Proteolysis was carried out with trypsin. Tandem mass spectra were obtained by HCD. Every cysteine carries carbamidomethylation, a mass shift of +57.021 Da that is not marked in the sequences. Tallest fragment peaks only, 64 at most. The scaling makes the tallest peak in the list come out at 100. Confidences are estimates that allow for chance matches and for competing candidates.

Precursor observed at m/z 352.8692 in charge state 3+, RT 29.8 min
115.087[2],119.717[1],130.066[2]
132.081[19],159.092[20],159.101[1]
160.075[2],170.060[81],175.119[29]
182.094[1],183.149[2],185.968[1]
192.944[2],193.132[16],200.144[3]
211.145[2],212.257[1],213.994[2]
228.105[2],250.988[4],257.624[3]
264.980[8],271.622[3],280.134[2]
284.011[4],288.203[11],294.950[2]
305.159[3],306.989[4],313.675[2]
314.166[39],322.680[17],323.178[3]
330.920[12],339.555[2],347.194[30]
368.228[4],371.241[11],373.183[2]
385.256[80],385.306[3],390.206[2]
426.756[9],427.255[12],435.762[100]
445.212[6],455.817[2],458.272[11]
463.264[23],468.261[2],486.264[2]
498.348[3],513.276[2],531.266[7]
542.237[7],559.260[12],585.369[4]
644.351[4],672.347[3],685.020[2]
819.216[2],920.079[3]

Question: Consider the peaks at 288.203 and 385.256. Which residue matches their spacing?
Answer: The gap is 97.053, which matches proline (P), residue mass 97.053.

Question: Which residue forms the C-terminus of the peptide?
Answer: Arginine, symbol R.

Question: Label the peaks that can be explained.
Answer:
175.12 y1 +R
288.20 y2 +L
385.26 y3 +P
193.13 y3^2
585.37 y5 +SI
371.24 y6^2 +R
435.76 y7^2 +E
559.26 b4
280.13 b4^2
672.35 b5 +I
368.23 y3-NH3
426.76 y7-H2O^2
228.11 b3-NH3^2
542.24 b4-NH3
271.62 b4-NH3^2
531.27 a4
644.35 a5
347.19 parent-NH3^3
183.15 IP-CO internal
211.15 IP internal
373.18 ERS internal
486.26 ERSI internal
159.09 immonium W

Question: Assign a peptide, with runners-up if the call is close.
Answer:
- WERSIPLR, probability 99%

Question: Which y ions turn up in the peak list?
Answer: y1, y2, y3, y5, y6 and y7.

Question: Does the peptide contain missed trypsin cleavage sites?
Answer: Cleavage did not occur after R3; the total is 1.

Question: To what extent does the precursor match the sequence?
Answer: The deviation from the calculated m/z of 352.8698 is -1.7 ppm.

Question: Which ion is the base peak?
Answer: m/z 435.762: y7^2, the last 7 residues (ERSIPLR), charge 2+.